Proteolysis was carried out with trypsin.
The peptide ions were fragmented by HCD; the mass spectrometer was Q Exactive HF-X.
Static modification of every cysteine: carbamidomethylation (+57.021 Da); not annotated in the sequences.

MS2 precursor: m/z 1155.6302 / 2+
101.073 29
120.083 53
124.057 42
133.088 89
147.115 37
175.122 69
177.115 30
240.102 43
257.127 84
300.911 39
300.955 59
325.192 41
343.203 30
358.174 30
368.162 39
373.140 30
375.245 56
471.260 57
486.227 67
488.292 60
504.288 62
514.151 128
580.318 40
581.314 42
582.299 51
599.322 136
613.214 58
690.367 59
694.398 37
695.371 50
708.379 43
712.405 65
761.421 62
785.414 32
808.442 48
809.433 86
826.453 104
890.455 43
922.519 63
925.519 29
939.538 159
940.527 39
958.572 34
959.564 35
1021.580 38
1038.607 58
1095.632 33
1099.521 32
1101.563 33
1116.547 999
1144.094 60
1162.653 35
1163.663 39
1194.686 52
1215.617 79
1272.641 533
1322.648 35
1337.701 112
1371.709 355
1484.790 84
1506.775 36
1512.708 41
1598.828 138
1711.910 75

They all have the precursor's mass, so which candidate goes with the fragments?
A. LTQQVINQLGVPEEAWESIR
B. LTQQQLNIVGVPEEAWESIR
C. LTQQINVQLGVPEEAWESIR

B
b and y ions with a match: 11 for A, 17 for B and 11 for C.

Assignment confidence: 0.99
What each peak is: y1 +R 175.122; y3 +SI 375.245; y4 +E 504.288; y5 +W 690.367; y7 +EA 890.455; y9 +PE 1116.547; y10 +V 1215.617; y11 +G 1272.641; y12 +V 1371.709; y13 +I 1484.790; y14 +N 1598.828; y15 +L 1711.910; b3 +LTQ 343.203; b4 +Q 471.260; b5 +Q 599.322; b6 +L 712.405; b7 +N 826.453; b8 +I 939.538; b9 +V 1038.607; b10 +G 1095.632; y9-NH3 1099.521; b3-H2O 325.192; b5-H2O 581.314; b5-NH3 582.299; b6-H2O 694.398; b7-H2O 808.442; b7-NH3 809.433; b8-NH3 922.519; b9-NH3 1021.580; QQ internal 257.127; TQQ internal 358.174; Q immonium 101.073